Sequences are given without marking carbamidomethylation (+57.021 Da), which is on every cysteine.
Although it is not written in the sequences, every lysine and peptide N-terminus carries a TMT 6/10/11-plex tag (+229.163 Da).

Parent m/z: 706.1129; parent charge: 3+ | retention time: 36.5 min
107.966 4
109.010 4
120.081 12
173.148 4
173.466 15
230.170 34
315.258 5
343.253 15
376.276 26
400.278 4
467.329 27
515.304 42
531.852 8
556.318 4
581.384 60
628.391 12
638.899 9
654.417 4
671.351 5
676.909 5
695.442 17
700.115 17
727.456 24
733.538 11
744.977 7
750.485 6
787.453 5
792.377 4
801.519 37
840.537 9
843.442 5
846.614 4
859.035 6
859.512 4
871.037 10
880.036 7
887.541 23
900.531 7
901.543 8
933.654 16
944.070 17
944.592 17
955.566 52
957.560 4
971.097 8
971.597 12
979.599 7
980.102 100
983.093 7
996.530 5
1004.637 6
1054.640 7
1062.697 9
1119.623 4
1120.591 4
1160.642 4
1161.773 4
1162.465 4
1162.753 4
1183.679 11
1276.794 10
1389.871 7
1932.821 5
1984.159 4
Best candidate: LGDLVLDVESLKK
ID confidence: firm, 99%
Formula: C88[13C]12H173N18[15N]3O27
Error: +2.1 ppm
Bonds covered: 12 of 12
Species: Chlamydomonas reinhardtii
Precursor neutral mass: 2115.317 Da
Stretches of unproven order: none
Matched peaks:
581.384 y6²⁺
955.566 b7
515.304 b3
801.519 y10²⁺
230.170 intact tag
467.329 y4²⁺
376.276 y1
727.456 b5
887.541 y12²⁺
700.115 precursor-H2O³⁺
695.442 y8²⁺
933.654 y4
343.253 b1
628.391 b4
1183.679 b9
733.538 y2
871.037 b12²⁺
1276.794 y7
1062.697 y5
840.537 b6
638.899 y7²⁺
531.852 y5²⁺
1054.640 b8
744.977 y9²⁺
1389.871 y8
859.035 y11²⁺
315.258 a1
1161.773 y6
400.278 b2
846.614 y3

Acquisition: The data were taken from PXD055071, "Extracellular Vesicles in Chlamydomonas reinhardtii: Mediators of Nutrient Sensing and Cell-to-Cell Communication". Taxonomy: Chlamydomonas reinhardtii. Conditions of this sample: material: extracellular vesicles from culture medium. Proteolysis was carried out with trypsin. The fragmentation method was HCD, and the measurements were made on Orbitrap Fusion.